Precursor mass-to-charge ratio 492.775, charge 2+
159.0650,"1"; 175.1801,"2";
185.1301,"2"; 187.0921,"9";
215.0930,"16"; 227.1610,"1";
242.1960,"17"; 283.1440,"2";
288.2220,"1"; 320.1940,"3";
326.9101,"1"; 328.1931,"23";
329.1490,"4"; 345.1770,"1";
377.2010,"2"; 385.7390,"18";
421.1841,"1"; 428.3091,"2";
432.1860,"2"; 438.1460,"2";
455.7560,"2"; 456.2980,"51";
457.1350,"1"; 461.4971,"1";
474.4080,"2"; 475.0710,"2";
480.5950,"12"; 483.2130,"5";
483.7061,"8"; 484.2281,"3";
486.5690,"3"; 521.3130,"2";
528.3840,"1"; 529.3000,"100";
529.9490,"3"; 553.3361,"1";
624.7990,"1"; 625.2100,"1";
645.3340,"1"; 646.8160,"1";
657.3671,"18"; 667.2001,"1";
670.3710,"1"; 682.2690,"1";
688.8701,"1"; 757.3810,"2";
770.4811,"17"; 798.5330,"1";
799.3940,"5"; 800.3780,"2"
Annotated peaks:
y5: 529.3000
y6 +Q: 657.3671
y7 +L: 770.4811
y7²⁺: 385.7390
b3 +DVL: 328.1931
y6-H2O²⁺: 320.1940
int(QPG): 283.1440
Candidate peptides: {"DVLQPGSLR": "90%"}
Modifications: none; Calculated monoisotopic mass: 983.5400 Da; Intensity explained: 50%; Bond coverage: 3 of 8; Protein match: Nucleoside diphosphate kinase-like domain-containing protein (AB1Y20_010493, A0AB34ISE4); Position in protein: 231-239

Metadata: The sample was taken from Prymnesium parvum. Recorded for this sample: strain: 12B1; material: lyophilized cell pellet; extract: tryptic peptides (urea/SDS lysate). Digestion was done with trypsin. Peptides were fragmented with CID and the spectra were recorded on Orbitrap Fusion.